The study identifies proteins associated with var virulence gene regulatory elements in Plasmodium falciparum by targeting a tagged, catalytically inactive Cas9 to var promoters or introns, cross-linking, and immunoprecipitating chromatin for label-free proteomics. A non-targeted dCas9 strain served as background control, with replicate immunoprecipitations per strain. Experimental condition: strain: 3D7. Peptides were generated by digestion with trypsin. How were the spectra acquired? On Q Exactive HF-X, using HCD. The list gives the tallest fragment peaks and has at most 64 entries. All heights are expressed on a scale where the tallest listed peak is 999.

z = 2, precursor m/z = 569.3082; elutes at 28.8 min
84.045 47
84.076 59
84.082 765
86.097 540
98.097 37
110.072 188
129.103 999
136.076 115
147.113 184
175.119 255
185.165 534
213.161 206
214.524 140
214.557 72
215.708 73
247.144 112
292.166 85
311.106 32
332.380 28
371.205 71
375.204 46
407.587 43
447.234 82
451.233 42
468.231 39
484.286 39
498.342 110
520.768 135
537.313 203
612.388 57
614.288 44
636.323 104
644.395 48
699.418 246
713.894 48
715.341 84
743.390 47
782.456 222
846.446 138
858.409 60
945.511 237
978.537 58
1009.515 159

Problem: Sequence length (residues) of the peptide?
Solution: Length: 9 residues.

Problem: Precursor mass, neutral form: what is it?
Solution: 1136.602 Da, obtained as 2 × (m/z − 1.00728).

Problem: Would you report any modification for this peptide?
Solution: Yes. To be listed: oxidation on M3.

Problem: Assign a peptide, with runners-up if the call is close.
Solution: KYM[Oxidation]SNPLLR
Match confidence: 0.99

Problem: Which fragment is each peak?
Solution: 84.082 K-NH3 immonium, 86.097 L/I immonium, 175.119 y1, 699.418 y6, 945.511 y8-CH4SO, 782.456 y7-CH4SO, 537.313 p-CH4SO^2, 1009.515 y8, 846.446 y7, 136.076 Y immonium, 498.342 y4, 292.166 b2, 612.388 y5, 375.204 b3-CH4SO